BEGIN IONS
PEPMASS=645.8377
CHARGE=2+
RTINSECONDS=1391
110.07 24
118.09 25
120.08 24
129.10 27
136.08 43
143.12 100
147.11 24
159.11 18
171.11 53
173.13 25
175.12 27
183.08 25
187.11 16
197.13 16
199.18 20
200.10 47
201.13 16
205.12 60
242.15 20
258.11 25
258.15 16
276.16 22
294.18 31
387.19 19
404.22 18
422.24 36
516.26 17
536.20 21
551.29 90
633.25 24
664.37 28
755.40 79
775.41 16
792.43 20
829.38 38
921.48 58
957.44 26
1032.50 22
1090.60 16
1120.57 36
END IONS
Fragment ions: 147.11 = y1 +K; 276.16 = y2 +E; 404.22 = y3 +Q; 551.29 = y4 +F; 664.37 = y5 +L; 792.43 = y6 +Q; 921.48 = y7 +E; 1120.57 = y9 +AQ; 171.11 = b2 +GI; 242.15 = b3 +A; 129.10 = y1-18; 258.15 = y2-18; 387.19 = y3-17; 775.41 = y6-17; 1032.50 = y8-17; 516.26 = y8-18(2+); 143.12 = a2; 200.10 = internal AQ; 258.11 = internal QE; 120.08 = imm F
Peptide matches:
* GIAQEQLFQEK | confident
Modifications: none; Elemental formula: C57H91N15O19; Precursor error: -0.6 ppm; Share of listed intensity explained: 54%; Backbone bonds with an ion: 9 of 10; Species: Homo sapiens
Looks chimeric with: ADGYEPPVQESV, 2+, precursor 645.79. Ions: 118.09 = y1; 205.12 = y2; 536.20 = b5; 755.40 = y7; 829.38 = b8; 957.44 = b9

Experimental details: Organism of origin: Homo sapiens. Sample details: strain: LNCaP; material: cells; health: prostate cancer; genotype: overexpression of 3xFlag-VSTM2L; treatment: anti-Flag pull-down of VSTM2L; extract: anti-Flag immunoprecipitate, gel bands. Proteins were cut into peptides with trypsin. Note that the data were acquired on Q Exactive HF with HCD fragmentation.